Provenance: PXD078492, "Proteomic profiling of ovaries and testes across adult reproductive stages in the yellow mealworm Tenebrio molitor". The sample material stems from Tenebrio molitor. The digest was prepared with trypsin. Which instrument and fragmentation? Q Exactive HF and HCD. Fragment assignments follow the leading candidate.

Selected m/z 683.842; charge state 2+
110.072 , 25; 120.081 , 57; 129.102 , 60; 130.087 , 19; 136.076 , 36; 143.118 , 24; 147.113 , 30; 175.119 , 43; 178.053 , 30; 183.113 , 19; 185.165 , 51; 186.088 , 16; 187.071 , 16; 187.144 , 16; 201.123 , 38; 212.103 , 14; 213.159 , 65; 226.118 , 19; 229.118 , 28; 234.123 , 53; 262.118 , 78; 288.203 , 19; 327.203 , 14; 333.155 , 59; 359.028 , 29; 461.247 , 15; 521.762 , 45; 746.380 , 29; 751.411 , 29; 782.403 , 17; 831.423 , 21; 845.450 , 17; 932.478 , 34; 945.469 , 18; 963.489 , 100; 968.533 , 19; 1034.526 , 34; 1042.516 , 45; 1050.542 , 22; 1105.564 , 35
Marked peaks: 120.081: Imm-F | 136.076: Imm-Y | 175.119: y1+ | 234.123: a2+ | 262.118: b2+ | 288.203: y2+ | 333.155: b3+ | 751.411: y6+ | 963.489: y8+ | 1034.526: y9+ | 1105.564: y10+
Putative peptide: NFAAPDSNVYIR (99%)
Mods: none; Molecular formula: C61H91N17O19; Bonds covered: 6 of 11; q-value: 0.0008; From protein: Glycogen debranching enzyme (GEV33_014174, A0A8J6H676); Protein's organism: Tenebrio molitor; Measured neutral mass: 1365.669 Da; Order not fixed by the main ion series: N1-F2, P5-D6, S7-Y10